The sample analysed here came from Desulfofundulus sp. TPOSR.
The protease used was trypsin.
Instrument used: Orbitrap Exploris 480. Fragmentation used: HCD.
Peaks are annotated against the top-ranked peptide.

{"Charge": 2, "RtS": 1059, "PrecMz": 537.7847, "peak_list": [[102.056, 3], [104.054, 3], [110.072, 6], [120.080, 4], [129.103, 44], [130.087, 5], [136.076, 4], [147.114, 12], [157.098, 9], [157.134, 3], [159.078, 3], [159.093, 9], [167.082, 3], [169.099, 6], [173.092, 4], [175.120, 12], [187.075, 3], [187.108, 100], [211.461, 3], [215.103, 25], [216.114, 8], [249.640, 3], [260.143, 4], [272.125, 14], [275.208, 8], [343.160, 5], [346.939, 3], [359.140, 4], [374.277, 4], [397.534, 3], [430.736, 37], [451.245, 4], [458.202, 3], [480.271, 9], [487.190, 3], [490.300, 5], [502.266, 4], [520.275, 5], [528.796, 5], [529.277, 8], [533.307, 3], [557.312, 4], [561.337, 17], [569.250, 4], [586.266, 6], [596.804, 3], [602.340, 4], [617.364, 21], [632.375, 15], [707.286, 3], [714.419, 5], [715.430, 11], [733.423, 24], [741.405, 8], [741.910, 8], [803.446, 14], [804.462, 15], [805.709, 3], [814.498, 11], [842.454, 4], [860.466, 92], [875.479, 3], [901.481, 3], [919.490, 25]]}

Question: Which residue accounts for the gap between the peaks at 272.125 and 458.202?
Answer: Gap: 186.077 | Match: tryptophan (W) | Residue mass: 186.079

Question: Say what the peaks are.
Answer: y1 = 147.114, y2 = 275.208, y3 = 374.277, y5 = 617.364, y6 = 803.446, y7 = 860.466, y7²⁺ = 430.736, y8²⁺ = 480.271, b2 = 215.103, b3 = 272.125, b4 = 458.202, y1-H2O = 129.103, y1-NH3 = 130.087, y7-H2O = 842.454, a2 = 187.108, internal-VG = 157.098, internal-DQV = 343.160, imm W = 159.093

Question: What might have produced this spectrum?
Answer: DVGWDQVKK [near certain]

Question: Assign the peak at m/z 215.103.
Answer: That peak, m/z 215.103, is b2: the first 2 residues (DV), charge 1+.

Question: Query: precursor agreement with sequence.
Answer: Calculated m/z 537.7826 implies an error of +4.0 ppm.

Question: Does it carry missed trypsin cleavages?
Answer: missed=1; after K8.

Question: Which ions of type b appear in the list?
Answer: b2, b3 and b4.